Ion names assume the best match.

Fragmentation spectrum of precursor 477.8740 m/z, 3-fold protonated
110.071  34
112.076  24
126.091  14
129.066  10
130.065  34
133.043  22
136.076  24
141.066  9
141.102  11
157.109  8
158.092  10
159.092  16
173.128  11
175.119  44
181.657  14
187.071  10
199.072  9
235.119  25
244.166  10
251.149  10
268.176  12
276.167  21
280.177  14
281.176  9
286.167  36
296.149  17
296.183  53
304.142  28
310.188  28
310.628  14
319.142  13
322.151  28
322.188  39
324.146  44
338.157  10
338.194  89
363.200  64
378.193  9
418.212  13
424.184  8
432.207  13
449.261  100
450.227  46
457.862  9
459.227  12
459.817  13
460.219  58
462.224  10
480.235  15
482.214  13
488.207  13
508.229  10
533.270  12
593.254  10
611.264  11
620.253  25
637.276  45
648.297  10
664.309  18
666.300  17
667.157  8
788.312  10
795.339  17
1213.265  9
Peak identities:
  175.119 y1 +R
  276.167 y2 +T
  363.200 y3 +S
  637.276 y5 +C[Carbamidomethyl]N
  319.142 y5++
  322.151 b3 +SPH
  508.229 b4 +W
  666.300 b6 +TG
  795.339 b7 +E
  157.109 y1-H2O
  158.092 y1-NH3
  459.227 y4-H2O
  460.219 y4-NH3
  620.253 y5-NH3
  310.628 y5-NH3++
  304.142 b3-H2O
  648.297 b6-H2O
  480.235 a4
  482.214 int(HWTG)
  110.071 Imm-H
  133.043 Imm-C(cam)
  159.092 Imm-W
Candidate peptides:
* SPHWTGEC[Carbamidomethyl]NSTR (very strong, 99%)
Modifications: carbamidomethylation on C8
Elemental formula: C58H86N20O21S
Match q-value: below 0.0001
Precursor neutral mass: 1430.600 Da
Residues whose order the peaks leave open: S1-H3, T5-G6, C8-N9

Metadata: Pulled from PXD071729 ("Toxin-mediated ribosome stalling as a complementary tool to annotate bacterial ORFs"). Species: Mycobacterium tuberculosis H37Rv. The digest was prepared with trypsin. Instrument = Orbitrap Eclipse.